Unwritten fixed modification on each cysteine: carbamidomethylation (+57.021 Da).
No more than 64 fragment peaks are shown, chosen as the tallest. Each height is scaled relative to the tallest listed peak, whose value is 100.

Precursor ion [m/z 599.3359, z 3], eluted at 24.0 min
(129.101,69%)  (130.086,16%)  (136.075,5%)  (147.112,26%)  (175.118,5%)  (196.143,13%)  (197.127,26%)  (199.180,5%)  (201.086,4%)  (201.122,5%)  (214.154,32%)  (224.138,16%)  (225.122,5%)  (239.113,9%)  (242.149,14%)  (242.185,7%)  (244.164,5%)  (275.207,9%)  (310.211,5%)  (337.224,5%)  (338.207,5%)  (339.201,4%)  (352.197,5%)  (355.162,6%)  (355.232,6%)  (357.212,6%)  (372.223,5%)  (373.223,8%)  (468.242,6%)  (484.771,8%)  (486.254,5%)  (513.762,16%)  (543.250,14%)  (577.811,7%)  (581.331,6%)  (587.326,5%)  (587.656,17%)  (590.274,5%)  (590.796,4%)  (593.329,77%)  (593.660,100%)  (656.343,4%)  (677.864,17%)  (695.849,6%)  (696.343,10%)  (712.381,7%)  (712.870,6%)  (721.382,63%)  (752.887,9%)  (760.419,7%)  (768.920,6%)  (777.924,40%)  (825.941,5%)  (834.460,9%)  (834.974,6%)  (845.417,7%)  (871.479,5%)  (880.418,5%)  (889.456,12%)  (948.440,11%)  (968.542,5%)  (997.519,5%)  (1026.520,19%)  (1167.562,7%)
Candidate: QLISSLKHEENELKK
Confidence in the match: 99%
Close rivals: -
Molecular formula: C78H134N22O26
Calculated monoisotopic mass: 1794.9840 Da
Error: +1.1 ppm
Bonds covered: 10 of 14
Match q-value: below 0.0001
Source protein: Spindle-defective protein 5 (spd-5, P91349)
Residues: 817-831
Protein's organism: Caenorhabditis elegans
Measured neutral mass: 1794.986 Da
Order not fixed by the main ion series: S5-L6, E10-L13
Identified fragments:
| m/z | ion |
|---|---|
| 593.660 | precursor-NH3+++ |
| 593.329 | precursor-H2O+++ |
| 129.101 | y1-H2O |
| 721.382 | y12++ |
| 777.924 | y13++ |
| 214.154 | a2 |
| 147.112 | y1 |
| 1026.520 | y8 |
| 677.864 | y11++ |
| 513.762 | y8++ |
| 224.138 | b2-H2O |
| 130.086 | y1-NH3 |
| 242.149 | b2 |
| 889.456 | y7 |
| 696.343 | b12-NH3++ |
| 834.460 | y14++ |
| 752.887 | b13-NH3++ |
| 275.207 | y2 |
| 712.381 | y12-H2O++ |
| 577.811 | y9++ |
| 242.185 | internal-LK |
| 760.419 | y6 |
| 355.232 | b3 |
| 695.849 | b12-H2O++ |
| 768.920 | y13-H2O++ |
| 712.870 | y12-NH3++ |
| 201.122 | internal-IS |
| 225.122 | b2-NH3 |
| 338.207 | b3-NH3 |
| 337.224 | b3-H2O |

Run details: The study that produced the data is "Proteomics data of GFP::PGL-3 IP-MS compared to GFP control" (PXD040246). Taxon: Caenorhabditis elegans. Recorded for this sample: material: embryos; treatment: heat stress (26 °C); extract: GFP-Trap immunoprecipitation. Proteolysis: trypsin. Recorded with HCD fragmentation (instrument: Orbitrap Exploris 480).